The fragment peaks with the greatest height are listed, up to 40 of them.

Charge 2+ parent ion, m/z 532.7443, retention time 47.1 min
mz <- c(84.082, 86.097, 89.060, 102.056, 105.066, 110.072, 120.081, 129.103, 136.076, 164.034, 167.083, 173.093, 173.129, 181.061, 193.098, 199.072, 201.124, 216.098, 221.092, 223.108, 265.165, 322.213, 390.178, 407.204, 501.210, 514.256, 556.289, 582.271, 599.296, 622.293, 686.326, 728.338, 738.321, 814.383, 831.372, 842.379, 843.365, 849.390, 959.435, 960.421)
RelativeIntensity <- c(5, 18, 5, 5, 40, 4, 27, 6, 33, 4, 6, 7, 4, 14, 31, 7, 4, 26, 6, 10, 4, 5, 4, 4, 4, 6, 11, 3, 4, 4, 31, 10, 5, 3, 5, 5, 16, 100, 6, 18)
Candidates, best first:
- SQYSRYGFG (0.99)
Modified residues: none; Monoisotopic mass: 1063.4723 Da; Error: +1.6 ppm; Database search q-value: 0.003; From protein: Ameloblastin (AMBN, Q9NP70); Measured neutral mass: 1063.474 Da; Order taken from the database: S1-Q2, Y6-G7, F8-G9
Fragment ions:
120.081  F immonium
136.076  Y immonium
193.098  int(YG-CO)
199.072  b2-NH3
216.098  b2
221.092  int(YG)
223.108  y2
407.204  int(YSR)
582.271  y5-NH3
599.296  y5
622.293  b5
686.326  y6
814.383  a7
831.372  y7-H2O
842.379  b7
849.390  y7
959.435  y8-H2O
960.421  y8-NH3

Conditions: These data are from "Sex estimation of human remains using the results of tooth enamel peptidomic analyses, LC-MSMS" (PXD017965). The sample was obtained from Homo sapiens. Take into account that no protease digestion was applied to these peptides. Recorded on Q Exactive.